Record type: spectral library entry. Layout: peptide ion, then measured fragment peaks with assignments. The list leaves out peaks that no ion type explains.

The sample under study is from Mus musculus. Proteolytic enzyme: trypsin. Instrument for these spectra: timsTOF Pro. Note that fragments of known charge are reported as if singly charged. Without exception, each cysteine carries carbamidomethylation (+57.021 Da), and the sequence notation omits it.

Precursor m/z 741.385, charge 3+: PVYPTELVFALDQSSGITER
picco 199.109 int. 9 "PT internal"
picco 360.193 int. 13 "b(3)"
picco 444.211 int. 9 "LDQS internal"
picco 518.292 int. 9 "y(4)"
picco 558.280 int. 17 "y(5)-NH3"
picco 575.319 int. 30 "y(5)"
picco 662.346 int. 100 "y(6)"
picco 687.337 int. 80 "b(6)"
picco 703.364 int. 21 "y(13)-NH3++"
picco 731.367 int. 31 "y(7)-H2O"
picco 749.379 int. 87 "y(7)"
picco 800.428 int. 26 "b(7)"
picco 860.414 int. 9 "y(8)-NH3"
picco 877.429 int. 31 "y(8)"
picco 899.487 int. 54 "b(8)"
picco 992.470 int. 98 "y(9)"
picco 1087.516 int. 9 "y(10)-H2O"
picco 1105.550 int. 11 "y(10)"
picco 1176.593 int. 16 "y(11)"
Conf.: high